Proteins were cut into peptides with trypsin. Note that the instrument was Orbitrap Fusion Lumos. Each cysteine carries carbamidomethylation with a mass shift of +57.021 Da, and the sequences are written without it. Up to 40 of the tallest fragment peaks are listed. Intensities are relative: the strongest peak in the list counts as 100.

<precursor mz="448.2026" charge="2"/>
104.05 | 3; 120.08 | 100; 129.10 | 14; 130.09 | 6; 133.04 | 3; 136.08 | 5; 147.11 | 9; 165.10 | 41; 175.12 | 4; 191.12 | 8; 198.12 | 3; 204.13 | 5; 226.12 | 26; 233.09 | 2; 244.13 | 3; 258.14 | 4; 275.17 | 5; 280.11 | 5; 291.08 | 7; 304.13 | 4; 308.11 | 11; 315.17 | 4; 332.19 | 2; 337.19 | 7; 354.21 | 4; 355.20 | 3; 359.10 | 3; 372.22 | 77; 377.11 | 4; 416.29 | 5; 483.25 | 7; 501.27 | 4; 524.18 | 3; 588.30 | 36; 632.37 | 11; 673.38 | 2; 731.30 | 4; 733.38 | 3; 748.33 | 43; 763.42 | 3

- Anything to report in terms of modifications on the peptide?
  No, none.

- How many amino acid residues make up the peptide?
  7 residues.

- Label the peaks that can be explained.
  {"147.11": "y1", "275.17": "y2", "372.22": "y3", "501.27": "y4", "588.30": "y5", "748.33": "y6", "308.11": "b2", "524.18": "b4", "129.10": "y1-18", "130.09": "y1-17", "258.14": "y2-17", "354.21": "y3-18", "355.20": "y3-17", "483.25": "y4-18", "731.30": "y6-17", "280.11": "a2", "198.12": "int PQ-28", "226.12": "int PQ", "359.10": "int CSE-18", "377.11": "int CSE", "120.08": "imm(F)", "133.04": "imm(C(cam))"}

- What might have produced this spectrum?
  FCSEPQK
Match confidence: 99%